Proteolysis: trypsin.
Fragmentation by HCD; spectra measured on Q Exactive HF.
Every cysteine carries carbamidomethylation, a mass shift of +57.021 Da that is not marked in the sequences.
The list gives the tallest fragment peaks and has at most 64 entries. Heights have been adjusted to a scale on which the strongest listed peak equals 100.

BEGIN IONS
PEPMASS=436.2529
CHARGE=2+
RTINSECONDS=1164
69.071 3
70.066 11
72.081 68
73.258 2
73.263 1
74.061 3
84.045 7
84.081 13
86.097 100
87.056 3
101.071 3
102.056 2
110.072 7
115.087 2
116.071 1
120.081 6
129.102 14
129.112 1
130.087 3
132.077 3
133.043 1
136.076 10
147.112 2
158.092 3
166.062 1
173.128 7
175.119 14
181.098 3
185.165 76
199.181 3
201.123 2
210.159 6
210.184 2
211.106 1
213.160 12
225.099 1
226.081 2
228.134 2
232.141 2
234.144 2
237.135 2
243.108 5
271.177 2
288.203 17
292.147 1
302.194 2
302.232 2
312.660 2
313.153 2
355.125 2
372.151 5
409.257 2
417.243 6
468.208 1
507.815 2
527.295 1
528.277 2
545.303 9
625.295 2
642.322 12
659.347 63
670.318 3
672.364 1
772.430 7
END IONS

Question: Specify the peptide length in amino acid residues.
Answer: 7 amino acid residues.

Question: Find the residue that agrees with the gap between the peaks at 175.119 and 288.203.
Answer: The difference is 113.084, which corresponds to leucine or isoleucine (L/I), residue mass 113.084.

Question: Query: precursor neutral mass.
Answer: Neutral mass = 2 × (m/z − 1.00728) = 870.491 Da.

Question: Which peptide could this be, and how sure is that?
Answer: VINQELR
Estimated probability: 99%

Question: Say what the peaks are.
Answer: 86.097: imm(L/I), 185.165: a2, 72.081: imm(V), 659.347: y5, 288.203: y2, 175.119: y1, 213.160: b2, 642.322: y5-NH3, 545.303: y4, 84.045: imm(E-H2O), 772.430: y6, 417.243: y3, 243.108: int NQ, 372.151: int NQE, 158.092: y1-NH3, 87.056: imm(N), 101.071: imm(Q), 528.277: y4-NH3, 228.134: int IN, 102.056: imm(E), 271.177: y2-NH3, 527.295: y4-H2O, 129.112: imm(R)

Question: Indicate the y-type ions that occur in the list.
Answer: y1, y2, y3, y4, y5 and y6.

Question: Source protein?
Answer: Apolipoprotein D (APOD, A0A452RAE8, Ursus americanus), residues 76 to 82 (other genes whose proteins hold it: 1).

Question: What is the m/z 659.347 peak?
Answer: m/z 659.347, ion y5, the last 5 residues (NQELR), charge 1+.